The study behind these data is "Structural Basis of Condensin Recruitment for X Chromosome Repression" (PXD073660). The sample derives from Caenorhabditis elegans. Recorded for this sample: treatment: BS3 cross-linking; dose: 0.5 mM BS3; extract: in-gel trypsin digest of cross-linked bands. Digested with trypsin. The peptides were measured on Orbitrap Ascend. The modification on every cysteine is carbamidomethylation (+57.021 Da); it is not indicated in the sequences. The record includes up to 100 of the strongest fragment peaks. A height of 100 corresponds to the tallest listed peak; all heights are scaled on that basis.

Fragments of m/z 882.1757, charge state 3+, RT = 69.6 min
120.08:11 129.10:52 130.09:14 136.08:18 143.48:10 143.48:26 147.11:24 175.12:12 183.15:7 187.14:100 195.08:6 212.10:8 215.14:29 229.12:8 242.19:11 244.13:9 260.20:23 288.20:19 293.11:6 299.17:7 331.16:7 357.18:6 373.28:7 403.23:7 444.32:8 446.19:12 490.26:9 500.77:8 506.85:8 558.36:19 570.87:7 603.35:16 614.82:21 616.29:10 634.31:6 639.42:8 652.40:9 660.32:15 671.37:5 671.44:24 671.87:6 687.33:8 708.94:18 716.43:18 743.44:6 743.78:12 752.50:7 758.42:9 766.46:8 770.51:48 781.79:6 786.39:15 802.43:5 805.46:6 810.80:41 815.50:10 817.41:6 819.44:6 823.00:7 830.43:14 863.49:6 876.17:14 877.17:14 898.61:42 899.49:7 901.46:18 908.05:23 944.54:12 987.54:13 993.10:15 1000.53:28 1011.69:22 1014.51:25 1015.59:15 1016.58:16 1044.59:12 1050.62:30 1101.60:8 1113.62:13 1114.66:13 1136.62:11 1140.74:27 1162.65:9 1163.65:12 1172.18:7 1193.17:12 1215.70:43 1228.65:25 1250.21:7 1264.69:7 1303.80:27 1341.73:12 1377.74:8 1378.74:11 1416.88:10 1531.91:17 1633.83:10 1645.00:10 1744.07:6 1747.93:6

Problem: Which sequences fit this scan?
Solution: TISDKDGIAVIDLYELKVLNALLK - 99%

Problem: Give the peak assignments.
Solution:
129.10	y1-H2O
130.09	y1-NH3
136.08	immonium Y
147.11	y1
187.14	y3²⁺
215.14	b2
229.12	internal ID
242.19	y2-H2O
244.13	internal DK
260.20	y2
293.11	internal YE
299.17	internal LNA
331.16	internal SDK
357.18	internal DGIA
373.28	y3
444.32	y4
446.19	internal SDKD
500.77	b10²⁺
558.36	y5
570.87	y10²⁺
614.82	b12²⁺
652.40	y11²⁺
660.32	b6
671.37	b13²⁺
671.44	y6
708.94	y12²⁺
766.46	y13²⁺
770.51	y7
781.79	y21³⁺
802.43	a8
810.80	y22³⁺
817.41	b15²⁺
823.00	y14²⁺
830.43	b8
876.17	p-H2O³⁺
898.61	y8
901.46	b9
908.05	y16²⁺
987.54	b18²⁺
993.10	y18²⁺
1000.53	b10
1011.69	y9
1050.62	y19²⁺
1113.62	b11
1114.66	y20²⁺
1136.62	b21²⁺
1140.74	y10
1172.18	y21²⁺
1193.17	b22²⁺
1215.70	y22²⁺
1228.65	b12
1303.80	y11
1341.73	b13
1416.88	y12
1531.91	y13
1633.83	b15
1645.00	y14
1744.07	y15